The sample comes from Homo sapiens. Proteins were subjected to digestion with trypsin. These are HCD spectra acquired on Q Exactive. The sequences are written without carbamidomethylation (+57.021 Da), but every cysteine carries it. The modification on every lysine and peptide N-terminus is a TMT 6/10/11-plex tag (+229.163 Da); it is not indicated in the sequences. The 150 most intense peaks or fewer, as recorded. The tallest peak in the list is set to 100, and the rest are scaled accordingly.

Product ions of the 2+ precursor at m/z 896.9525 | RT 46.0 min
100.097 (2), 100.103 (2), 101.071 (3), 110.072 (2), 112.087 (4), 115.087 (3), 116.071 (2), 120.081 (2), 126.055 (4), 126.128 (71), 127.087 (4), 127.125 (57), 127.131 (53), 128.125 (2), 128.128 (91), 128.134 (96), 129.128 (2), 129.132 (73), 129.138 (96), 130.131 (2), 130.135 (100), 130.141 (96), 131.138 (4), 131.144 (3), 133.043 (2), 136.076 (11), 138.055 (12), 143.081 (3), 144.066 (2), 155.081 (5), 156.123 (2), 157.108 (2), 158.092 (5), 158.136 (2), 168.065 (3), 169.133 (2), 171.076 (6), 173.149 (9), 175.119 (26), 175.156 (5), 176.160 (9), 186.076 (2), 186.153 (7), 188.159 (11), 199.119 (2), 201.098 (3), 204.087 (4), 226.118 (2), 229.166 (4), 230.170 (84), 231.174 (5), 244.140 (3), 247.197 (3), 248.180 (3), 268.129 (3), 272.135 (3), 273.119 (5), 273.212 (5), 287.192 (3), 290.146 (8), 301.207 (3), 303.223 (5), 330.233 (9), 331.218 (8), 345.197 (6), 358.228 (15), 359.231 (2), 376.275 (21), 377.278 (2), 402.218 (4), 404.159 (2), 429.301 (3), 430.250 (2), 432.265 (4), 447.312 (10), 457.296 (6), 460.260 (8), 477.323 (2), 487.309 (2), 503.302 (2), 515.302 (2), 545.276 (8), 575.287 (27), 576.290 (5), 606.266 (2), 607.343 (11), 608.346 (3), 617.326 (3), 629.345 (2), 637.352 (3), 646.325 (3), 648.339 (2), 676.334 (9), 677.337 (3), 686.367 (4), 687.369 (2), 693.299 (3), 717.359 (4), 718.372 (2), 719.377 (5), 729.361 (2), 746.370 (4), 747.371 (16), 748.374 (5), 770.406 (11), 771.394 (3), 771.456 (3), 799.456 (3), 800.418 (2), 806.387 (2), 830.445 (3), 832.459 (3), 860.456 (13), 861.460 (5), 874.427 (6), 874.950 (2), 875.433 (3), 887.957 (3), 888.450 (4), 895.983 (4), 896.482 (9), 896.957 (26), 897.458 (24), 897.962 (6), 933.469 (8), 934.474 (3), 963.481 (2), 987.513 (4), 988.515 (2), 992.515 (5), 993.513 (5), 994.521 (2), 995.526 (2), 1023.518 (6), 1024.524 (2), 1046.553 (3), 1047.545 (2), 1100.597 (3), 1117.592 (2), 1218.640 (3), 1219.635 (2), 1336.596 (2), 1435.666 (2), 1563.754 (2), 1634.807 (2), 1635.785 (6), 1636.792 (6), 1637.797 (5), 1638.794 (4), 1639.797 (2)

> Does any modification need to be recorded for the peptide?
Yes. Mods: deamidation on N12.

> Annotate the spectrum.
reporter ion 130.135
reporter ion 130.141
reporter ion 129.138
reporter ion 128.134
reporter ion 128.128
whole tag 230.170
reporter ion 129.132
reporter ion 126.128
reporter ion 127.125
reporter ion 127.131
y1 175.119
b1 358.228
a1 330.233
y2 290.146
b5 874.427
b2 457.296
y2-NH3 273.119
whole tag isotope 231.174
y1-NH3 158.092
b6 987.513
immonium R-NH3 112.087
b4 746.370
reporter ion 131.138
y2-H2O 272.135
b5 isotope 875.433
reporter ion 131.144
y6 693.299
immonium Q 101.071
b7 1100.597
b3 617.326
a2 429.301
y12 1435.666
b6 isotope 988.515
reporter ion 128.125
a4 718.372
y3-NH3 404.159
y11 1336.596
reporter ion 130.131
immonium C(cam) 133.043
reporter ion 129.128
y5 606.266
y7 806.387
b1 isotope 359.231
y1-H2O 157.108

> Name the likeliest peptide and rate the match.
QVCEQLISGQMN[Deamidated]R
ID confidence: highly likely
Not ruled out: none

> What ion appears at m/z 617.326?
m/z 617.326 is b3: the first 3 residues (QVC), charge 1+.